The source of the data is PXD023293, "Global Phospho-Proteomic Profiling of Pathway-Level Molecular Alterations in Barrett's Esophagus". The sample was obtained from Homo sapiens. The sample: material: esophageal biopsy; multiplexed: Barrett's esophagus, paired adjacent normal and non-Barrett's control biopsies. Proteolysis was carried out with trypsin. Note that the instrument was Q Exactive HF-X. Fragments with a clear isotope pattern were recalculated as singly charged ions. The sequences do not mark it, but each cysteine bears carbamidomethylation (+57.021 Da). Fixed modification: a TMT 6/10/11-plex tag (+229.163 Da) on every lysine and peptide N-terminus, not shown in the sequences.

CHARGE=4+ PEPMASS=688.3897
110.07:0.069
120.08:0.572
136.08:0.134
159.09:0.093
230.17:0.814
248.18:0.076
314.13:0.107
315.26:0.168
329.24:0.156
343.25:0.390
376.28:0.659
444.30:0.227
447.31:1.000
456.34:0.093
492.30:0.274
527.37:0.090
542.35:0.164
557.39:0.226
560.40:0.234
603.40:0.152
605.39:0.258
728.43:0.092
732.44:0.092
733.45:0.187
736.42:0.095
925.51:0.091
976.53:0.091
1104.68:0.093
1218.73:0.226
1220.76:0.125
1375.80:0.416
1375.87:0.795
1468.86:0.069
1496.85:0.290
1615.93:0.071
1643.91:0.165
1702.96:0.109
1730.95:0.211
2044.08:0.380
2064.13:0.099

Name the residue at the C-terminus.
K, that is, lysine.

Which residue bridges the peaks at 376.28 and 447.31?
Observed 71.03, residue mass 71.04, matched to alanine (A).

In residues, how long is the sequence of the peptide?
Number of residues: 17.

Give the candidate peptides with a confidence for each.
1. VYLQNEYKFSPTDFLAK (0.99)

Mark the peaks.
120.08 = immonium F; 136.08 = immonium Y; 230.17 = whole tag; 314.13 = int PTD; 329.24 = b1+; 376.28 = y1+; 447.31 = y2+; 492.30 = b2+; 560.40 = y3+; 605.39 = b3+; 733.45 = b4+; 976.53 = b6+; 1468.86 = a8+; 1496.85 = b8+; 1615.93 = a9+; 1643.91 = b9+; 1702.96 = a10+; 1730.95 = b10+; 2044.08 = b13+

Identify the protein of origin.
Leucine-rich PPR motif-containing protein, mitochondrial (LRPPRC, P42704), residues 171 to 187.